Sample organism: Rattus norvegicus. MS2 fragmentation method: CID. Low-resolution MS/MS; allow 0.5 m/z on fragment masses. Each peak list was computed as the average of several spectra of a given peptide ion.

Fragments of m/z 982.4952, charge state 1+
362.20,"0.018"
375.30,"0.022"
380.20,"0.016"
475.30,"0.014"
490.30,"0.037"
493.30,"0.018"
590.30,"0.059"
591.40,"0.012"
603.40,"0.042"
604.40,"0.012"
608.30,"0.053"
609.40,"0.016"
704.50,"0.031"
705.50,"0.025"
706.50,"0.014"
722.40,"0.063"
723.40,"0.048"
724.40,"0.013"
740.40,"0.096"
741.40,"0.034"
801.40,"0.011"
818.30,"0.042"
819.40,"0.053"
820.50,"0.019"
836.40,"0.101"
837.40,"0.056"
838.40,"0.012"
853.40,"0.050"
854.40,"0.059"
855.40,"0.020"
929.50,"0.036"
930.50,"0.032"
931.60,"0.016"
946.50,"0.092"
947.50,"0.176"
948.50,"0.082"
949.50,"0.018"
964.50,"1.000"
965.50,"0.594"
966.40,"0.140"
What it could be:
- ELHLDNNK | very strong
Formula: C41H67N13O15; Matched intensity: 45%
Fragment matches:
362.20,"0.018" "none"
375.30,"0.022" "none"
380.20,"0.016" "none"
475.30,"0.014" "none"
490.30,"0.037" "y4"
493.30,"0.018" "none"
590.30,"0.059" "b5-H2O"
591.40,"0.012" "b5-H2O isotope"
603.40,"0.042" "none"
604.40,"0.012" "none"
608.30,"0.053" "b5"
609.40,"0.016" "b5 isotope"
704.50,"0.031" "none"
705.50,"0.025" "none"
706.50,"0.014" "none"
722.40,"0.063" "none"
723.40,"0.048" "none"
724.40,"0.013" "none"
740.40,"0.096" "y6"
741.40,"0.034" "y6 isotope"
801.40,"0.011" "none"
818.30,"0.042" "none"
819.40,"0.053" "none"
820.50,"0.019" "none"
836.40,"0.101" "b7"
837.40,"0.056" "b7 isotope"
838.40,"0.012" "none"
853.40,"0.050" "none"
854.40,"0.059" "none"
855.40,"0.020" "none"
929.50,"0.036" "none"
930.50,"0.032" "none"
931.60,"0.016" "none"
946.50,"0.092" "none"
947.50,"0.176" "none"
948.50,"0.082" "none"
949.50,"0.018" "none"
964.50,"1.000" "precursor-H2O"
965.50,"0.594" "none"
966.40,"0.140" "none"